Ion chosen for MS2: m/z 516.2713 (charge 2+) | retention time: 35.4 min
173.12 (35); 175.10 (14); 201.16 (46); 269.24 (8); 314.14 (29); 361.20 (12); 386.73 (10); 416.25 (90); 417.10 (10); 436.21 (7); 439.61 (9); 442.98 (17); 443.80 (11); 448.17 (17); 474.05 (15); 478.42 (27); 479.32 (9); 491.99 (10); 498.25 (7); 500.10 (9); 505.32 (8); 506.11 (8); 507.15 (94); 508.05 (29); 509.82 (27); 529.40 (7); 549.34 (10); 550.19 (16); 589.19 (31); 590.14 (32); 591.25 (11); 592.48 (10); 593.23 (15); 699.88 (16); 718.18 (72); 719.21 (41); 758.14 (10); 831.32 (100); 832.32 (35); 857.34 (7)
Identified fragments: 175.10 [y1], 474.05 [y4], 589.19 [y5], 718.18 [y6], 831.32 [y7], 416.25 [y7(2+)], 201.16 [b2], 314.14 [b3], 442.98 [b4], 758.14 [b7], 857.34 [b8], 173.12 [a2], 507.15 [precursor-H2O(2+)], 719.21 [y6+i], 832.32 [y7+i]
First choice: SLLEDEAVR 99%
Modified residues: none | Formula: C43H74N12O17 | Calculated monoisotopic mass: 1030.5295 Da | Share of listed intensity explained: 65% | Bond coverage: 6 of 8 | Measured neutral mass: 1030.528 Da

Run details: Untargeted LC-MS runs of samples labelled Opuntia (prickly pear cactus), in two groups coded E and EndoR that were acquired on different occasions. The digesting enzyme was trypsin. How were the ions fragmented? By CID. Fragments were measured at unit resolution, so match them within 0.5 m/z.